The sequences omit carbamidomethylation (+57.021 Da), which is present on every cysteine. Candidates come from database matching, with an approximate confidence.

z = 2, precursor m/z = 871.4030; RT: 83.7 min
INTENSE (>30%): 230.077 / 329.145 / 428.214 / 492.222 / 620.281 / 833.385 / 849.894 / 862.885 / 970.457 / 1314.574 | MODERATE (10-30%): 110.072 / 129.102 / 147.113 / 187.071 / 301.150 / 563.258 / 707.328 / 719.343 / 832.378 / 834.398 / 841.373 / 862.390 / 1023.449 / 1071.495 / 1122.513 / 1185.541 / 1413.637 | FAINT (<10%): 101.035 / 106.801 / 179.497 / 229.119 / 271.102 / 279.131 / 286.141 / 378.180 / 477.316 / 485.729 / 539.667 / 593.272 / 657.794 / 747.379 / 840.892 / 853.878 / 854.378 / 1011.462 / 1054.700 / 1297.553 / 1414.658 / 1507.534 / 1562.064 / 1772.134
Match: (carb)-GEVVENTHNVGAGGCAK
Probability: 99%
Competing matches: -
Chemical formula: C69H112N24O27S; Share of listed intensity explained: 76%; Precursor neutral mass: 1740.791 Da
Matched peaks: b3 = 329.15; b2 = 230.08; y7 = 620.28; precursor-NH3 2+ = 862.89; y13 = 1314.57; y10 = 970.46; b4 = 428.21; y9 = 833.39; y5 = 492.22; a3 = 301.15; y14 = 1413.64; y8 = 719.34; y12 = 1185.54; y1-H2O = 129.10; y11 = 1071.50; y14 2+ = 707.33; b9 = 1023.45; y1 = 147.11; b10 = 1122.51; y6 = 563.26; precursor-H2O 2+ = 862.39; Imm-H = 110.07; y13 2+ = 657.79; y13-NH3 = 1297.55; y12 2+ = 593.27; b1 = 101.04; y3 = 378.18; y10 2+ = 485.73; int(EV) = 229.12

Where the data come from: Sample organism: Homo sapiens. Sample conditions: fraction: 04. Digested with trypsin. MS2 fragmentation method: HCD.